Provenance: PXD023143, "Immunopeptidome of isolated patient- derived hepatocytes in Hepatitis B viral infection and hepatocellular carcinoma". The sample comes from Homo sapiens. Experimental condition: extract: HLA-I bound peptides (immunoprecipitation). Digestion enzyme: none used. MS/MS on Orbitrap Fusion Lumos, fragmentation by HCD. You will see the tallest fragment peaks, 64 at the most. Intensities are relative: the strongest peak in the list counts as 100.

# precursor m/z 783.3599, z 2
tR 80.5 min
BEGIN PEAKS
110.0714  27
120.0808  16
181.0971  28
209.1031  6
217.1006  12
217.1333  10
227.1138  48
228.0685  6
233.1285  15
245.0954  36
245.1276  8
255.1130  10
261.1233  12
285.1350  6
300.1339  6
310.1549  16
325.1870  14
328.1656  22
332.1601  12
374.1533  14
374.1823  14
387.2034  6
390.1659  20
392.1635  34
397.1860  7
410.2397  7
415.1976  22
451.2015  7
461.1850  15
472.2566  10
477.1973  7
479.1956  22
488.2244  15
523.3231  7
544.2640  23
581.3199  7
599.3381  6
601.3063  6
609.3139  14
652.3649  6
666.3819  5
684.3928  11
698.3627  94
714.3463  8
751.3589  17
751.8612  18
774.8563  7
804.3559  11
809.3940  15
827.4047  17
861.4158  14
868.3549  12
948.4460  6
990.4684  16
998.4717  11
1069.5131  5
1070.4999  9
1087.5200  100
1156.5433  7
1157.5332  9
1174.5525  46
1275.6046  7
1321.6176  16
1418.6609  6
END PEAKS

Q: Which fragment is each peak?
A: 227.11 (y2 +HA), 374.18 (y3 +F), 488.22 (y4 +N), 601.31 (y5 +L), 698.36 (y6 +P), 827.40 (y7 +E), 990.47 (y8 +Y), 1087.52 (y9 +P), 544.26 (y9^2), 1174.55 (y10 +S), 1321.62 (y11 +F), 1418.66 (y12 +P), 245.10 (b2 +M[Oxidation]P), 392.16 (b3 +F), 479.20 (b4 +S), 868.35 (b7 +PYE), 209.10 (y2-18), 809.39 (y7-18), 1069.51 (y9-18), 1070.50 (y9-17), 1156.54 (y10-18), 1157.53 (y10-17), 181.10 (b2-64), 328.17 (b3-64), 374.15 (b3-18), 415.20 (b4-64), 461.19 (b4-18), 804.36 (b7-64), 1275.60 (b11-64), 217.10 (a2), 451.20 (a4), 751.36 (precursor-64^2), 217.13 (internal PF-28), 233.13 (internal PY-28), 245.13 (internal PF), 261.12 (internal PY), 285.14 (internal FH), 325.19 (internal PLN), 332.16 (internal PFS), 390.17 (internal PYE), 472.26 (internal PLNF), 477.20 (internal SPYE), 609.31 (internal PLNFH), 714.35 (internal PYEPLN), 110.07 (H immonium), 120.08 (F immonium), 751.86 (precursor-64^2 13C)

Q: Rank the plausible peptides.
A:
  M[Oxidation]PFSPYEPLNFHA (99%)

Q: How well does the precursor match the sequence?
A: Calc. m/z 783.3583, error +2.0 ppm.

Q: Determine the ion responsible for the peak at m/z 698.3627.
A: At m/z 698.3627: y6, corresponding to the last 6 residues (PLNFHA), charge 1+.

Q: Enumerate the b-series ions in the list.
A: b2, b3, b4 and b7.